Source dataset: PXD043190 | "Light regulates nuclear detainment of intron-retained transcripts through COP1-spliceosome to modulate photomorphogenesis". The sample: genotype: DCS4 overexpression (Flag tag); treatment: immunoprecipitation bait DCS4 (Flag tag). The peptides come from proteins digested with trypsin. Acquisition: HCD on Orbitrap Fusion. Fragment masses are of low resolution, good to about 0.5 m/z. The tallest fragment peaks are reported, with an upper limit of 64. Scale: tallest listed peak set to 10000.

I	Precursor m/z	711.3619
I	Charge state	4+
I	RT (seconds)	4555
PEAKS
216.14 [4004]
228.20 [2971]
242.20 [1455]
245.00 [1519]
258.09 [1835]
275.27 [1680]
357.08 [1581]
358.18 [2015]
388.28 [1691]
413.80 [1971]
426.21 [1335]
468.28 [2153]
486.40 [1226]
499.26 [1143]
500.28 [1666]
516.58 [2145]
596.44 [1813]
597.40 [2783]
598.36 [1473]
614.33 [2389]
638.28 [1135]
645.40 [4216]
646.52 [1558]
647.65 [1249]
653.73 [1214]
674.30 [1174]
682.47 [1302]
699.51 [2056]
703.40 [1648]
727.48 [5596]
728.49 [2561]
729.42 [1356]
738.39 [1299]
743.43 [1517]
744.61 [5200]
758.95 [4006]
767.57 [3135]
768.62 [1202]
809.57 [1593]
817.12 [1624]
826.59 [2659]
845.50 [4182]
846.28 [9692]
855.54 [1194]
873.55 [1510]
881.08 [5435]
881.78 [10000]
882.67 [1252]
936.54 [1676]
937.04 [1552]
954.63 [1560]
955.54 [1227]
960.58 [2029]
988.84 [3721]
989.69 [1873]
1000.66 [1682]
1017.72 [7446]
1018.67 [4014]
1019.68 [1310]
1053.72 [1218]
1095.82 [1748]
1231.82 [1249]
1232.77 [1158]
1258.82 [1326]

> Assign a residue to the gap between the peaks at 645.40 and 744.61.
A difference of 99.21 is observed; it matches valine (V), residue mass 99.07.

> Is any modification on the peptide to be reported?
No, none to report.

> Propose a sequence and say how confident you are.
QLGADEIVQVTTNLEDVGSEVEQIQK
Match confidence: 0.99

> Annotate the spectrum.
| m/z | ion |
|---|---|
| 275.27 | y2+ |
| 388.28 | y3+ |
| 516.58 | y4+ |
| 645.40 | y5+ |
| 744.61 | y6+ |
| 873.55 | y7+ |
| 960.58 | y8+ |
| 1017.72 | y9+ |
| 1231.82 | y11+ |
| 242.20 | b2+ |
| 614.33 | b6+ |
| 727.48 | b7+ |
| 826.59 | b8+ |
| 954.63 | b9+ |
| 1053.72 | b10+ |
| 468.28 | b5-NH3+ |
| 596.44 | b6-H2O+ |
| 597.40 | b6-NH3+ |
| 809.57 | b8-NH3+ |
| 699.51 | a7+ |
| 646.52 | y5+ isotope |
| 728.49 | b7+ isotope |
| 1018.67 | y9+ isotope |
| 1232.77 | y11+ isotope |

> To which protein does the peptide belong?
Sorbitol dehydrogenase (SDH, Q9FJ95), residues 224 to 249.

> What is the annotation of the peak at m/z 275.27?
mz=275.27; ion=y2+; description=the last 2 residues (QK), charge 1+

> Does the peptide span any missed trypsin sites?
No.

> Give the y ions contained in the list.
y2, y3, y4, y5, y6, y7, y8, y9 and y11.